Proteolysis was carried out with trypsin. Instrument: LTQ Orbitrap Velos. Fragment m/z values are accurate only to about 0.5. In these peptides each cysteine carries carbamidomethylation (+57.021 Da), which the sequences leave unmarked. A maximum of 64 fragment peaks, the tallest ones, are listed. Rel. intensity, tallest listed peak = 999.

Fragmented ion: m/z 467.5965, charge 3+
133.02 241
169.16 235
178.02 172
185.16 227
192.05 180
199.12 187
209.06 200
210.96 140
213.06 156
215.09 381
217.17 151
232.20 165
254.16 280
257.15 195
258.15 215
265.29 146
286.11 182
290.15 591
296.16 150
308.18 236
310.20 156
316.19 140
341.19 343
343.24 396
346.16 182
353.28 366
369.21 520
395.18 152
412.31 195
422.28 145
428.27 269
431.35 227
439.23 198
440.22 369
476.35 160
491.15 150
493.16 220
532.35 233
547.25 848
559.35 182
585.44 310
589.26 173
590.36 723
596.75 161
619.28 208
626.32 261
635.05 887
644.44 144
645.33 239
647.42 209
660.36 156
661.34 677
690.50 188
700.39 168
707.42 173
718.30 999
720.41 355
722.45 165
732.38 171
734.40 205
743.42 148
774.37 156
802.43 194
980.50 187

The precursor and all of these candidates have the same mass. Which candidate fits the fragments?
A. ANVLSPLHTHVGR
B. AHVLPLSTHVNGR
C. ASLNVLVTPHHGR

AHVLPLSTHVNGR (B).

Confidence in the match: high
Fragment annotation: 209.06 b2, 232.20 y2, 290.15 b3-H2O, 308.18 b3, 316.19 b6++, 346.16 y3, 428.27 y4-NH3, 491.15 y9++, 547.25 y10++, 585.44 b11++, 596.75 y11++, 718.30 b7, 980.50 y9